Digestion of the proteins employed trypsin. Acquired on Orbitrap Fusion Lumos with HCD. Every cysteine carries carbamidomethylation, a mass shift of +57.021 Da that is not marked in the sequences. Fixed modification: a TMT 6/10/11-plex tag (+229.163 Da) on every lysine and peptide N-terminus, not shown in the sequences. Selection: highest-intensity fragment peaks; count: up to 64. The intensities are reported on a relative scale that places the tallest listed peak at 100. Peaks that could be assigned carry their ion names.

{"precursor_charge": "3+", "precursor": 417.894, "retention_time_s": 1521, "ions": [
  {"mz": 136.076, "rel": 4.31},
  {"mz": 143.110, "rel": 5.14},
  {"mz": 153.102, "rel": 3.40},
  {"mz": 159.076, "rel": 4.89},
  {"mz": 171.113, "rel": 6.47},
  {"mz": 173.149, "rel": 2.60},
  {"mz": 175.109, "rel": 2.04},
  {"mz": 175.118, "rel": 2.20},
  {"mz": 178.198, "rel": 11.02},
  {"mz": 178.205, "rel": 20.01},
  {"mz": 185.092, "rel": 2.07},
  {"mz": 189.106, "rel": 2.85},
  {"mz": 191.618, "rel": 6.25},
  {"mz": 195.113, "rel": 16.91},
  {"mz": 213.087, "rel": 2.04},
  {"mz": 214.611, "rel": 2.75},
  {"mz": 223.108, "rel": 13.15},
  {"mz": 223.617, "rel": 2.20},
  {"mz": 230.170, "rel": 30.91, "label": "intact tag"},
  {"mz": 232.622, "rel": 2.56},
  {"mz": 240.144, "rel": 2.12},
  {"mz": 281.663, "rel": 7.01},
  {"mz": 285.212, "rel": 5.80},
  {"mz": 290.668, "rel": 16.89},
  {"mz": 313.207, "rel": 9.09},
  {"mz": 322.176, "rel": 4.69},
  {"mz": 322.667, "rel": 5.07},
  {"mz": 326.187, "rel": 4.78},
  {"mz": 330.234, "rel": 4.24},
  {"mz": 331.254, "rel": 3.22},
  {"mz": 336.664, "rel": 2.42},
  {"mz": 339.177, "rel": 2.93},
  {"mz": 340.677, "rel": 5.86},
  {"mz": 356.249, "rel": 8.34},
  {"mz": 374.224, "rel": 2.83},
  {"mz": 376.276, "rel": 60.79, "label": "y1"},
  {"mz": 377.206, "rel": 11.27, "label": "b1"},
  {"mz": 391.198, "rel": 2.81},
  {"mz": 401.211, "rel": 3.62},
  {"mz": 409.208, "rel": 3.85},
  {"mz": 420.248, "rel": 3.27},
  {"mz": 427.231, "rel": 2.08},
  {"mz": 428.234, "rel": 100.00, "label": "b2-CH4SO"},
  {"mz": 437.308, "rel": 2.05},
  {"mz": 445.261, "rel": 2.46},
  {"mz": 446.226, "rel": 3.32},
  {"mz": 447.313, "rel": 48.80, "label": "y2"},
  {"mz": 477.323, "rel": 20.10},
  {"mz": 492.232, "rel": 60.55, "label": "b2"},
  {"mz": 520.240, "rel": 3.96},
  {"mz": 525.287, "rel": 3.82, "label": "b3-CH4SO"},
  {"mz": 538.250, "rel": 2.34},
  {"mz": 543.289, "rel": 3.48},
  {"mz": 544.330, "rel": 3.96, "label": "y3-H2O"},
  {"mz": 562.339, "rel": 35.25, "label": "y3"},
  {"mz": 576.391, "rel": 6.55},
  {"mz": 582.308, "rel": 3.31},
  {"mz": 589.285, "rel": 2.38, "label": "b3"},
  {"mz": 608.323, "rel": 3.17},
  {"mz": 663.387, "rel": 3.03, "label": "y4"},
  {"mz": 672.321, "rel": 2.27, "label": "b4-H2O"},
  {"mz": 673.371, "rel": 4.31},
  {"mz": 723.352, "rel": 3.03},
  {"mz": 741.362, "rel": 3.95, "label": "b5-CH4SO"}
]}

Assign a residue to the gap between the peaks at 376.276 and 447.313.
The gap is 71.037, which matches alanine (A), residue mass 71.037.

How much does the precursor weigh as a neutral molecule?
1250.660 Da, obtained as 3 × (m/z − 1.00728).

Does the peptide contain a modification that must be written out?
The answer is yes: oxidation on M1.

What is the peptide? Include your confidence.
{"M[+15.9949]DPTDAK": "very high"}

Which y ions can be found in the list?
y1, y2, y3 and y4.